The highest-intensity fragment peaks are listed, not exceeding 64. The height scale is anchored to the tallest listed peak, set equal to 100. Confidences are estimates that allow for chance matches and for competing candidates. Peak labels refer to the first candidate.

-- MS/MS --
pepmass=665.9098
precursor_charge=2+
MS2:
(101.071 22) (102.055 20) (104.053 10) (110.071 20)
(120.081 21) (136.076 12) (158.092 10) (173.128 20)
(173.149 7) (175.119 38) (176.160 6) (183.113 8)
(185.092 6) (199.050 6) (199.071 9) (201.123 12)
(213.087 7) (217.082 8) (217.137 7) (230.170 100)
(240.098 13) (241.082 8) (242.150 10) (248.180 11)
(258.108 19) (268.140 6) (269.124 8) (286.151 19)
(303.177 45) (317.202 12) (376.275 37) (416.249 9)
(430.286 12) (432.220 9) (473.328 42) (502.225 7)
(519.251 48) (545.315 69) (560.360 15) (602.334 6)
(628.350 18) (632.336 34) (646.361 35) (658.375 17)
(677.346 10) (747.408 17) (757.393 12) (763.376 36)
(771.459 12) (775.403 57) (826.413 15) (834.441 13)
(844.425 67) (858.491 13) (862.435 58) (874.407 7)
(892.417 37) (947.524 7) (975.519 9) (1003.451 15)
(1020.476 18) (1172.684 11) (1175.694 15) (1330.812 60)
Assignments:
376.275  y1 +K(tmt)
473.328  y2 +P
560.360  y3 +S
416.249  b1 +(tmt)-W
658.375  b3 +EL
771.459  b4 +L
858.491  b5 +S
1330.812  prec
102.055  imm(E)
230.170  cleaved tag
Leading candidate: (tmt)-WELLSPK(tmt) [90%]
Modifications: a TMT 6/10/11-plex tag on the N-terminus and a TMT 6/10/11-plex tag on K7
Elemental formula: C58[13C]8H105N11[15N]2O15
Precursor error: -0.9 ppm
Intensity explained: 24%
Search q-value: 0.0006
Organism: Homo sapiens
Neutral mass: 1329.805 Da

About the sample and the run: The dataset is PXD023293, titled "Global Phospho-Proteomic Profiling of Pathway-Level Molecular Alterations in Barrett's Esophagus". In terms of species, the sample is from Homo sapiens. Sample details: material: esophageal biopsy; multiplexed: Barrett's esophagus, paired adjacent normal and non-Barrett's control biopsies. The digesting enzyme was trypsin. Instrument of acquisition: Q Exactive HF-X. Fragment m/z values are singly charged equivalents where a charge could be assigned, and as recorded otherwise.